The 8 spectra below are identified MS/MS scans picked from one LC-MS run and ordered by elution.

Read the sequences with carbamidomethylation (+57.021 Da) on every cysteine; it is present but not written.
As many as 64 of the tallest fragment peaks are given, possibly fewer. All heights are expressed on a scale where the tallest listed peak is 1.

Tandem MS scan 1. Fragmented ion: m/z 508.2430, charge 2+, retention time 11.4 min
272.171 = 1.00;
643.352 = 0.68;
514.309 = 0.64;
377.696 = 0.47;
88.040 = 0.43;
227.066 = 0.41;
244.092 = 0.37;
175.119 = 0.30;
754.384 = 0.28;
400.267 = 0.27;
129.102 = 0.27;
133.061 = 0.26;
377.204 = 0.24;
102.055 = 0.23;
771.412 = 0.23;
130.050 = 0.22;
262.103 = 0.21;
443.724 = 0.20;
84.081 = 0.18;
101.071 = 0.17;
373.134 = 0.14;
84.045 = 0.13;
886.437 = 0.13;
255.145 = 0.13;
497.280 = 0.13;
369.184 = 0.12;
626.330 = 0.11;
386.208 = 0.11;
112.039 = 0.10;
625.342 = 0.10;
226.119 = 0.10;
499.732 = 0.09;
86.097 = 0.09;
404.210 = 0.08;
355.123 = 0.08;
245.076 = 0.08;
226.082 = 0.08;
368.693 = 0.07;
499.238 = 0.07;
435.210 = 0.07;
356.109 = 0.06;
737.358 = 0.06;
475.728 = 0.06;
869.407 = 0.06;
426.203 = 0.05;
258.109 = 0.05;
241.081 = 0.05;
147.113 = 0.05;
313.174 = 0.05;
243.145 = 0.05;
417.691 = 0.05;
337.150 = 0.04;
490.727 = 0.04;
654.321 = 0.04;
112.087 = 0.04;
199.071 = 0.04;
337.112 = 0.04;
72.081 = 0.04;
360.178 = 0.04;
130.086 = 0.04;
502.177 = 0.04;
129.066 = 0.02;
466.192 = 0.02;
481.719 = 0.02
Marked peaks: 272.171 y2, 643.352 y5, 514.309 y4, 377.696 y6-NH3 2+, 88.040 immonium D, 227.066 b2-H2O, 244.092 int DQ, 175.119 y1, 754.384 y6-NH3, 400.267 y3, 377.204 y6-H2O 2+, 102.055 a1, 771.412 y6, 130.050 b1, 443.724 y7 2+, 84.081 immonium K-NH3, 101.071 immonium Q, 373.134 b3, 84.045 immonium E-H2O, 886.437 y7, 255.145 y2-NH3, 497.280 y4-NH3, 626.330 y5-NH3, 386.208 y6 2+, 625.342 y5-H2O, 499.732 parent-NH3 2+, 355.123 b3-H2O, 245.076 b2, 499.238 parent-H2O 2+, 435.210 y7-NH3 2+, 356.109 b3-NH3, 869.407 y7-NH3, 258.109 int QE, 313.174 y5-H2O 2+, 243.145 int NK, 112.087 immonium R-NH3, 502.177 b4
Proposed peptides:
1) (ac)-SDQENKPR, probability 99%

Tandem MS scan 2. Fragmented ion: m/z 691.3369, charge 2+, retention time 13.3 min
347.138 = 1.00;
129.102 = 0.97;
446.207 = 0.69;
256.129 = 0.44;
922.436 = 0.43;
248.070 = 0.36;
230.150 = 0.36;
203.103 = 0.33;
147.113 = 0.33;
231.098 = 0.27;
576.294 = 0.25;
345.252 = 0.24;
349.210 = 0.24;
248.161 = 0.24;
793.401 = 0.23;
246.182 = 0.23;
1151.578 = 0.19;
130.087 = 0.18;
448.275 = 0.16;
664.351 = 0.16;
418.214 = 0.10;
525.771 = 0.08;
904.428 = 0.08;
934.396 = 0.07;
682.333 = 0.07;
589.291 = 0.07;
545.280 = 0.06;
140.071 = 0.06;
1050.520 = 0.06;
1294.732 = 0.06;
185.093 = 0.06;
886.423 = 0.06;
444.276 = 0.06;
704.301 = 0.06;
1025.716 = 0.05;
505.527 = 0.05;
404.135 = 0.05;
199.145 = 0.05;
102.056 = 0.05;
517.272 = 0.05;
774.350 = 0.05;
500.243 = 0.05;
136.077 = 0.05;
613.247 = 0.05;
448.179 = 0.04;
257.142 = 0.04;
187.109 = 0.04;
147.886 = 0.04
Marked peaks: 129.102 y1-H2O, 922.436 y8, 230.150 y2-H2O, 203.103 a2, 147.113 y1, 231.098 b2, 576.294 y10 2+, 349.210 y3, 248.161 y2, 793.401 y7, 1151.578 y10, 130.087 y1-NH3, 448.275 y4, 664.351 y6, 525.771 y9 2+, 904.428 y8-H2O, 934.396 b8, 682.333 parent-H2O 2+, 589.291 b5, 1050.520 y9, 102.056 immonium E
Proposed peptides:
1) TETKEETDVTTK, probability 99%

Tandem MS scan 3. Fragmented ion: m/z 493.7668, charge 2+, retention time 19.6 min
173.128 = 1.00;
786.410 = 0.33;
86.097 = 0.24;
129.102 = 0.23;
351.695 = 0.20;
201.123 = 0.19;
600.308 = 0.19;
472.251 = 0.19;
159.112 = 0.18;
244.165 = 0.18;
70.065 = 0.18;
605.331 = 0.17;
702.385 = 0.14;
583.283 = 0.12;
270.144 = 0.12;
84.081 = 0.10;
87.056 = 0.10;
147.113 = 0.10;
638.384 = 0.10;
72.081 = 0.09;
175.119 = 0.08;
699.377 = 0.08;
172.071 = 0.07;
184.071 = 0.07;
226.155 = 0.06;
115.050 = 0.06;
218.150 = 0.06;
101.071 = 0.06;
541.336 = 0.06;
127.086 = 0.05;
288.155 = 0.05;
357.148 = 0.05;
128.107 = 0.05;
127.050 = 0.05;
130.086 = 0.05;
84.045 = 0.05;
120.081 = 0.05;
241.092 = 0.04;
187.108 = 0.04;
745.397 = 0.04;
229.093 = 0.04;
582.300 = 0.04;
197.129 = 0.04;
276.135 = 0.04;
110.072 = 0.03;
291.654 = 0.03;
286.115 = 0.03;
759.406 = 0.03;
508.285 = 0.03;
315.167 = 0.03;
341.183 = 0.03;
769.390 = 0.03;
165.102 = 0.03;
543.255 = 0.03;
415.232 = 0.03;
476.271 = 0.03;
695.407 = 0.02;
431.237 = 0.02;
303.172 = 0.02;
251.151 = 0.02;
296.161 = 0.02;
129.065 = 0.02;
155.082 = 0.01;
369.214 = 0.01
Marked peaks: 173.128 a2, 786.410 y8, 86.097 immonium L/I, 129.102 y1-H2O, 201.123 b2, 600.308 y6, 472.251 y5, 159.112 int SV-CO, 244.165 y2, 70.065 immonium P, 583.283 y6-NH3, 270.144 b3-H2O, 84.081 immonium K-NH3, 87.056 immonium N, 147.113 y1, 72.081 immonium V, 699.377 y7, 172.071 int GN, 226.155 y2-H2O, 115.050 int GG, 101.071 immonium Q, 288.155 b3, 130.086 y1-NH3, 84.045 immonium Q-NH3, 187.108 int SV, 229.093 int GGN, 315.167 int SVQ, 341.183 y3-NH3, 769.390 y8-NH3, 415.232 y4, 369.214 b4-H2O
Proposed peptides:
1) SISVQGGNPK, probability 99%

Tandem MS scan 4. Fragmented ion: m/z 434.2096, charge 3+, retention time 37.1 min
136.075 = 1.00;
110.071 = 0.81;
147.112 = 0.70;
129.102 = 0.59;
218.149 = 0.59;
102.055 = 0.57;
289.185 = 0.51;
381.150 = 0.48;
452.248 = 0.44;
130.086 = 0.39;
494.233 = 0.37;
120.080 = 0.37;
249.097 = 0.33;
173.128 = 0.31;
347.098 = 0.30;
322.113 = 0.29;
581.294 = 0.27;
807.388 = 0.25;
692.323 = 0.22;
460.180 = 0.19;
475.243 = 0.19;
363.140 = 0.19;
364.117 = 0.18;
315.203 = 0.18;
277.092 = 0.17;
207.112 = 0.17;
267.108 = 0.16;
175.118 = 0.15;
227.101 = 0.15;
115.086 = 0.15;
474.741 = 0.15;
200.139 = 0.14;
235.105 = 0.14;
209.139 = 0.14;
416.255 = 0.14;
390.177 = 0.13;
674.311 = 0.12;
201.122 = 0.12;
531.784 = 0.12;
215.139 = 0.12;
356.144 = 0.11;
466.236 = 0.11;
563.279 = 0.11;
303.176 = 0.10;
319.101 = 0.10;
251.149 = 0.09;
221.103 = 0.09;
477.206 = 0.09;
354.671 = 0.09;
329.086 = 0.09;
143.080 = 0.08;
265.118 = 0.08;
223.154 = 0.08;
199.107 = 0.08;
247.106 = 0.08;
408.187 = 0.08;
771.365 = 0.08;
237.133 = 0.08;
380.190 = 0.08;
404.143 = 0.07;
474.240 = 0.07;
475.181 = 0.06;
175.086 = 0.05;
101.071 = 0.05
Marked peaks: 136.075 immonium Y, 110.071 immonium H, 147.112 y1, 129.102 y1-H2O, 218.149 y2, 102.055 immonium E, 289.185 y3, 381.150 b3, 452.248 y4, 130.086 y1-NH3, 494.233 b4, 249.097 int EH-H2O, 581.294 y5, 807.388 y7, 692.323 y6-H2O, 363.140 b3-H2O, 207.112 int YA-CO, 267.108 int EH, 227.101 int PE, 115.086 int AA-CO, 200.139 y2-H2O, 235.105 int YA, 201.122 y2-NH3, 356.144 int PEE, 466.236 a4, 563.279 y5-H2O, 251.149 int HL, 477.206 b4-NH3, 143.080 int AA, 223.154 int HL-CO, 199.107 int PE-CO, 380.190 int EHL
Proposed peptides:
1) NEHLPEEYAAK, probability 99%

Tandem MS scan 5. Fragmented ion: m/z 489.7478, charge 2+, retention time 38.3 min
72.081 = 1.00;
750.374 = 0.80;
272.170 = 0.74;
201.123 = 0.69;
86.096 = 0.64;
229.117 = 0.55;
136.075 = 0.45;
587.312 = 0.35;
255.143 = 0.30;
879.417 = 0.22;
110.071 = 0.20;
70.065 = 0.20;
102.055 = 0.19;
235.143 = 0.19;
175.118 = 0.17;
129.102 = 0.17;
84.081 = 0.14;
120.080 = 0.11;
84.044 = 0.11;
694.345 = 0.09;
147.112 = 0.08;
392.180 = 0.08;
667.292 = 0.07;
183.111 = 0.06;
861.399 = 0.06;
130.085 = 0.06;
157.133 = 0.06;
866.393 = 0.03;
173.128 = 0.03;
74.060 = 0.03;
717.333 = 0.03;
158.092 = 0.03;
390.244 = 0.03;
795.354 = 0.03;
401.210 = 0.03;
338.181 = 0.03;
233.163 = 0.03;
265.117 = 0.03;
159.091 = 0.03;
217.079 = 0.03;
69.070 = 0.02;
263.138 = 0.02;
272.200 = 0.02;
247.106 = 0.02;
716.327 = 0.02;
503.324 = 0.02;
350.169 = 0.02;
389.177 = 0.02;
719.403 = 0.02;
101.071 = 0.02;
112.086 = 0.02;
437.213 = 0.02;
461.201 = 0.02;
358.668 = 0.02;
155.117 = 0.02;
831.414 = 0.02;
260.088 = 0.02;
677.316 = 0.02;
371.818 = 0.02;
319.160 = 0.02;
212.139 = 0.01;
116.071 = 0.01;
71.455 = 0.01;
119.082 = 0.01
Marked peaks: 72.081 immonium V, 750.374 y6, 272.170 y2, 201.123 a2, 229.117 b2, 136.075 immonium Y, 587.312 y5, 255.143 y2-NH3, 879.417 y7, 70.065 immonium P, 102.055 immonium E, 235.143 int YV-CO, 175.118 y1, 84.044 immonium E-H2O, 392.180 b3, 861.399 y7-H2O, 158.092 y1-NH3, 401.210 y3, 217.079 int SE, 263.138 int YV, 350.169 int YVS, 112.086 immonium R-NH3
Proposed peptides:
1) VEYVSEPR, probability 99%

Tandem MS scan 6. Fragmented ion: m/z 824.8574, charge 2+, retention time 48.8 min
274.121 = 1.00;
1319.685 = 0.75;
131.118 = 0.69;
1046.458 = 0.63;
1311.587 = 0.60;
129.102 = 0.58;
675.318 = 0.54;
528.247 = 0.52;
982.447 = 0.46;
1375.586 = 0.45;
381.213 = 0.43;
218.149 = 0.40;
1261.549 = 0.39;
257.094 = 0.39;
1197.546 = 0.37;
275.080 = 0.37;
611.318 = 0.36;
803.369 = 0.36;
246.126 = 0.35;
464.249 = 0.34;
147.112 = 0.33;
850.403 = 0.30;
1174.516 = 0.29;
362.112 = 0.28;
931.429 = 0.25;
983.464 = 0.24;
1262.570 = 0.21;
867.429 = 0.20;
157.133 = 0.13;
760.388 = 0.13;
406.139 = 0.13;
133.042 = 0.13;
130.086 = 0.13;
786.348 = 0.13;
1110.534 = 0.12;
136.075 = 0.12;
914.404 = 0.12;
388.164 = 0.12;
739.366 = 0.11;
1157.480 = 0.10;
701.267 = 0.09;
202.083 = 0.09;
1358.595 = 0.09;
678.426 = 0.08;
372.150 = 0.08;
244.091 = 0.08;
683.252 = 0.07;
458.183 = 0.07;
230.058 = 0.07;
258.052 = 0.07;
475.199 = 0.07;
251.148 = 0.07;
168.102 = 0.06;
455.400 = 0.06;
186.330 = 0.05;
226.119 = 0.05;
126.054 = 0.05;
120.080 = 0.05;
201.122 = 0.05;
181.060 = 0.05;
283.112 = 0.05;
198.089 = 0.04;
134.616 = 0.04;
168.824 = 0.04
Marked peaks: 274.121 b2, 1046.458 y8, 1311.587 y11-CH4SO, 129.102 y1-H2O, 675.318 y5, 528.247 y4, 1375.586 y11, 381.213 y3, 218.149 y2, 1261.549 y10, 1197.546 y10-CH4SO, 275.080 int CN, 611.318 y5-CH4SO, 803.369 y6, 246.126 a2, 464.249 y4-CH4SO, 147.112 y1, 1174.516 y9, 362.112 int CNS, 931.429 y7, 867.429 y7-CH4SO, 133.042 immonium C(cam), 130.086 y1-NH3, 786.348 y6-NH3, 136.075 immonium Y, 914.404 y7-NH3, 388.164 b3, 1157.480 y9-NH3, 202.083 int NS, 372.150 int QDQ, 244.091 int QD, 475.199 b4, 120.080 immonium F, 201.122 y2-NH3
Proposed peptides:
1) LCNSQDQQFM(ox)YAK, probability 99%

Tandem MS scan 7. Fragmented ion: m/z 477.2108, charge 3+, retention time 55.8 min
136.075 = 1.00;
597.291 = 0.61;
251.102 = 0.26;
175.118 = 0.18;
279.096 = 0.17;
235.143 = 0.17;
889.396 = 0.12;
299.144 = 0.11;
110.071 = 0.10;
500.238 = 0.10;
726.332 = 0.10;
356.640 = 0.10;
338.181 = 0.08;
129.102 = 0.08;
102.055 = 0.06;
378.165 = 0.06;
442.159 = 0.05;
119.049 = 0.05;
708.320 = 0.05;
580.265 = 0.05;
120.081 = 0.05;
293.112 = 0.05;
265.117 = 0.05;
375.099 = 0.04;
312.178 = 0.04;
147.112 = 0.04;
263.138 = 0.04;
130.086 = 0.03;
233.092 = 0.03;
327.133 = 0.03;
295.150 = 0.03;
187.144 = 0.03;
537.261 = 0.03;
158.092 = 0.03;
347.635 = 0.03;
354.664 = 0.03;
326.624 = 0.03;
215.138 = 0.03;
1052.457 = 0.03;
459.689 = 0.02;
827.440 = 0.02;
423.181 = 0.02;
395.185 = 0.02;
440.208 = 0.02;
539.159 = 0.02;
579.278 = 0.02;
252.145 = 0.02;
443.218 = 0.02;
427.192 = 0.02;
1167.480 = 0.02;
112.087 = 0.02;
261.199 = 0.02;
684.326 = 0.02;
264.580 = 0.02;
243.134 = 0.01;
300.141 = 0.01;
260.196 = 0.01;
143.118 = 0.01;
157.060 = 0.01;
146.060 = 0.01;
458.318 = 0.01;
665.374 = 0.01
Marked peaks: 136.075 immonium Y, 597.291 y5, 251.102 int YD-CO, 175.118 y1, 279.096 int YD, 235.143 a2, 889.396 y7, 110.071 immonium H, 500.238 y4, 726.332 y6, 102.055 immonium E, 378.165 b3, 442.159 int YDY, 708.320 y6-H2O, 580.265 y5-NH3, 293.112 int YE, 265.117 int YE-CO, 312.178 y2, 263.138 b2, 327.133 int YY, 295.150 y2-NH3, 158.092 y1-NH3, 354.664 y6-H2O 2+, 1052.457 y8, 423.181 int PGMH, 443.218 y3, 1167.480 y9, 112.087 immonium R-NH3
Proposed peptides:
1) VYDYYEPGMHR, probability 99%

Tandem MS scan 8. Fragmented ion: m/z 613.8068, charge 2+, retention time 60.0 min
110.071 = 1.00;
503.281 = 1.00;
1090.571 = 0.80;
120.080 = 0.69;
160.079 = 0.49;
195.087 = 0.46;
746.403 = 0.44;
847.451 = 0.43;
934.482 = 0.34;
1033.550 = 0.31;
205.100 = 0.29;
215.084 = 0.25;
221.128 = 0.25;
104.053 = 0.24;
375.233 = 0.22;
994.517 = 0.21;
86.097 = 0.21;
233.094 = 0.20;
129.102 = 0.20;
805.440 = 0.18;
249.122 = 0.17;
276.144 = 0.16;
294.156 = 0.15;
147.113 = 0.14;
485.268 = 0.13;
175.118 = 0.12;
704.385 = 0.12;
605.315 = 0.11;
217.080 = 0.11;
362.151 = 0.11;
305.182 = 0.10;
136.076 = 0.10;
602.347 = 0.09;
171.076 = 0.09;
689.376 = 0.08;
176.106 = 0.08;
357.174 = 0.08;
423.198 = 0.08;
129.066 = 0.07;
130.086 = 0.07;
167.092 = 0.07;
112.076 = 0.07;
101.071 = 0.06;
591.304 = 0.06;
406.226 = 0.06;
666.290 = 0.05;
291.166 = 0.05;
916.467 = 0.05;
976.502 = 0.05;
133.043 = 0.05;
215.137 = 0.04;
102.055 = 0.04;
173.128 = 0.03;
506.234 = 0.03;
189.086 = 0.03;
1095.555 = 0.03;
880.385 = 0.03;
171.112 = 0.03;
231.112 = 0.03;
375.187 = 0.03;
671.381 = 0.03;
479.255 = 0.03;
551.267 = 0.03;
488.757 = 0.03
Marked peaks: 503.281 y5, 120.080 immonium F, 746.403 y8, 847.451 y9, 205.100 a2, 215.084 b2-H2O, 221.128 int TF-CO, 104.053 immonium M, 994.517 y10, 233.094 b2, 129.102 y1-H2O, 249.122 int TF, 147.113 y1, 485.268 y5-H2O, 362.151 b3-H2O, 305.182 y3, 602.347 y6, 689.376 y7, 357.174 int PTGT, 130.086 y1-NH3, 406.226 y4, 976.502 y10-H2O, 1095.555 y11, 231.112 int TF-H2O, 671.381 y7-H2O, 488.757 y10-H2O 2+
Proposed peptides:
1) MTFTGSVPTGTK, probability 99%

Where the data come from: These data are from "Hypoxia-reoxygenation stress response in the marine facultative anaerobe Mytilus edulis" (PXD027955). Sample: Mytilus edulis. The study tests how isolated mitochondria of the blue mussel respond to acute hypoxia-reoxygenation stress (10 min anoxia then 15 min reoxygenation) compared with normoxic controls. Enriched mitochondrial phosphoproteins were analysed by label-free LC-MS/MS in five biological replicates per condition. The sample: material: digestive gland mitochondria; extract: phosphoprotein enrichment; treatment: hypoxia-reoxygenation (10 min anoxia, 15 min reoxygenation). Proteins were cut into peptides with trypsin. The instrument in this experiment was Q Exactive.